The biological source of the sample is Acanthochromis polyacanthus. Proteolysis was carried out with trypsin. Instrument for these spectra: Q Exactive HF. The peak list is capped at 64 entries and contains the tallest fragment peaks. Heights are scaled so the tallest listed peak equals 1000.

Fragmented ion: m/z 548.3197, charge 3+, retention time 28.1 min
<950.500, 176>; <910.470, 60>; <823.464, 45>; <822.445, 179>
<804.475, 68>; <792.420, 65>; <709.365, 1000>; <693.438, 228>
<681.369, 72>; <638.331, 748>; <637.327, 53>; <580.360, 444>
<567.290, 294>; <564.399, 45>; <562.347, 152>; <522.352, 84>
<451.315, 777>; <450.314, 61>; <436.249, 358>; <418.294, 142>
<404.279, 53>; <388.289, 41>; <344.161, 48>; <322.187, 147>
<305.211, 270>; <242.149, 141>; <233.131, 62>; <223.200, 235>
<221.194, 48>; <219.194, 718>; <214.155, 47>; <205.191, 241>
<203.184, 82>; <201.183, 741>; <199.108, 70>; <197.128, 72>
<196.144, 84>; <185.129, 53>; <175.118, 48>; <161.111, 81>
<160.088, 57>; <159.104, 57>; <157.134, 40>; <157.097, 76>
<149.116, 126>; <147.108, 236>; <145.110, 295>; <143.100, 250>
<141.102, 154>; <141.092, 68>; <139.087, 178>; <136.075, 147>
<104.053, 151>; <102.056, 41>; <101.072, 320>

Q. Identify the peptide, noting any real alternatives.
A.
- [+304.2054]-MMAAIQIEK[+304.2054] - secure, 99%

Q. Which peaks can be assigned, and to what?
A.
- immonium Q, 101.072
- immonium E, 102.056
- immonium M, 104.053
- AI-CO internal, 157.134
- AI internal, 185.129
- IQ-CO internal, 214.155
- IQ internal, 242.149
- intact tag, 305.211
- b1, 436.249
- y1, 451.315
- y2-H2O, 562.347
- b2, 567.290
- y2, 580.360
- b3, 638.331
- a4, 681.369
- y3, 693.438
- b4, 709.365
- y4-NH3, 804.475
- b5, 822.445
- b6, 950.500